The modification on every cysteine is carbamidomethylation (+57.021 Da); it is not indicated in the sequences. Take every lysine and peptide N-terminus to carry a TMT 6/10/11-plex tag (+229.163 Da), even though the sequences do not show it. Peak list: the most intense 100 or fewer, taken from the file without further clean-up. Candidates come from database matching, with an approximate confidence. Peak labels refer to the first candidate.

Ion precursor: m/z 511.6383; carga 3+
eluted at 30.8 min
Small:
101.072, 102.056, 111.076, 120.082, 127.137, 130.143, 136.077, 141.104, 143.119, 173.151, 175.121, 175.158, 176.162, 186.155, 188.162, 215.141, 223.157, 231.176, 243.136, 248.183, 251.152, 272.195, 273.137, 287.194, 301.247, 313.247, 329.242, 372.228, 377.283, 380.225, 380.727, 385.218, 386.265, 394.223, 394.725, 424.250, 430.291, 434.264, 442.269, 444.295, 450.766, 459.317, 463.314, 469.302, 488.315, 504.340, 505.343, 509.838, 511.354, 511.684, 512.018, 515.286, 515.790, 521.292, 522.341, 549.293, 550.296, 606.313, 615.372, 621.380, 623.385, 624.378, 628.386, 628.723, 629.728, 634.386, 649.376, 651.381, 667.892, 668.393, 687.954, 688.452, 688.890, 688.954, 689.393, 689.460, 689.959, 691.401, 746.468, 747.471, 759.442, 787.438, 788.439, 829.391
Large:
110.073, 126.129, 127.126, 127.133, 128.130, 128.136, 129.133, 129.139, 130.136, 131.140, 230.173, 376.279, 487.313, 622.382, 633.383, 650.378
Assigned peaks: 376.28 -> y1 +K; 504.34 -> y2 +Q; 633.38 -> y3 +E; 746.47 -> y4 +L; 442.27 -> y5^2 +H; 329.24 -> b1 +V; 430.29 -> b2 +T; 487.31 -> b3 +G; 650.38 -> b4 +Y; 787.44 -> b5 +H; 394.22 -> b5^2; 450.77 -> b6^2 +L; 515.29 -> b7^2 +E; 615.37 -> y3-H2O; 469.30 -> b3-H2O; 385.22 -> b5-H2O^2; 301.25 -> a1; 459.32 -> a3; 622.38 -> a4; 759.44 -> a5; 215.14 -> int LE-CO; 223.16 -> int HL-CO; 243.14 -> int LE; 251.15 -> int HL; 101.07 -> immonium Q; 102.06 -> immonium E; 110.07 -> immonium H; 136.08 -> immonium Y; 230.17 -> intact tag; 126.13 -> tag reporter; 127.13 -> tag reporter; 127.13 -> tag reporter; 127.14 -> tag reporter; 128.13 -> tag reporter; 128.14 -> tag reporter; 129.13 -> tag reporter; 129.14 -> tag reporter; 130.14 -> tag reporter; 130.14 -> tag reporter; 131.14 -> tag reporter; 111.08 -> immonium H iso1; 231.18 -> intact tag iso1; 377.28 -> y1 iso1; 394.73 -> b5^2 iso1; 488.32 -> b3 iso1; 505.34 -> y2 iso1; 515.79 -> b7^2 iso1; 623.39 -> a4 iso1; 634.39 -> y3 iso1; 651.38 -> b4 iso1; 747.47 -> y4 iso1; 788.44 -> b5 iso1
Top candidate: VTGYHLEQK (99%)
Modified residues: only the fixed ones
Error: +10.8 ppm
Backbone bonds with an ion: 8 of 8
Measured neutral mass: 1531.893 Da

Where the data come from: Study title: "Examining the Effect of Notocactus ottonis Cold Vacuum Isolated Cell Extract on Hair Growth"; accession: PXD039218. Topical application of a cactus (Notocactus ottonis) cell extract, minoxidil (positive control) or vehicle was tested for hair growth in mice. Back skin was sampled at 1, 2 and 3 weeks for TMT-based proteomics. Sample conditions: organism: Mus musculus; material: skin; treatment: vehicle (propylene glycol, ethanol, water); time: 1 week; fraction: 4. The proteins underwent trypsin digestion. Which instrument and fragmentation? Q Exactive and HCD.